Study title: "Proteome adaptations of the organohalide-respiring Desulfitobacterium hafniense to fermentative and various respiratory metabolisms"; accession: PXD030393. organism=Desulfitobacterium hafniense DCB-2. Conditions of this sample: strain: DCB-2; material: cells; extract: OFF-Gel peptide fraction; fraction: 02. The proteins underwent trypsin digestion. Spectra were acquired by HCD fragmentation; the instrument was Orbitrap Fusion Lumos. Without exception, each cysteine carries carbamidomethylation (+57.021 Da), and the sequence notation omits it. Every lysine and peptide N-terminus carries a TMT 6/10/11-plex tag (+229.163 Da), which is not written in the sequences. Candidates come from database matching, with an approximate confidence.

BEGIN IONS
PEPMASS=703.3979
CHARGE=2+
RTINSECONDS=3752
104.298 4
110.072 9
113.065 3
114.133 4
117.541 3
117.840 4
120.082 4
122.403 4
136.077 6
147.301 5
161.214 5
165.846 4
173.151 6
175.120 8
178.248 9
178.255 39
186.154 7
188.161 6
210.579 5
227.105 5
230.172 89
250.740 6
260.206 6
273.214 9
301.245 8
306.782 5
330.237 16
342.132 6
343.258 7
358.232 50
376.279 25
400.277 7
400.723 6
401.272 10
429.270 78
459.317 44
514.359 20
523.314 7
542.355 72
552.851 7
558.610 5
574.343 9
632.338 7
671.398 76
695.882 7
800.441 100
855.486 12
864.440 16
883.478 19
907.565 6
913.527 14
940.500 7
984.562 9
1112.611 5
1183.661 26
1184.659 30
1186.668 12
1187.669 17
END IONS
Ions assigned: 376.279 [y1]; 523.314 [y2]; 864.440 [y5]; 358.232 [b1]; 429.270 [b2]; 542.355 [b3]; 883.478 [b6]; 459.317 [y2-CH4SO]; 574.343 [y3-CH4SO]; 800.441 [y5-CH4SO]; 913.527 [y6-CH4SO]; 984.562 [y7-CH4SO]; 330.237 [a1]; 401.272 [a2]; 514.359 [a3]; 855.486 [a6]; 671.398 [prec-CH4SO^2+]; 342.132 [PED internal]; 230.172 [tag ion]
Peptide call: QALPEDM(ox)K (prob. 98%)
Monoisotopic mass: 1404.7688 Da
Share of listed intensity explained: 68%
Species: Desulfitobacterium hafniense
Measured neutral mass: 1404.781 Da
Cleavage: one end was not made by the enzyme
Order not fixed by the main ion series: P4-D6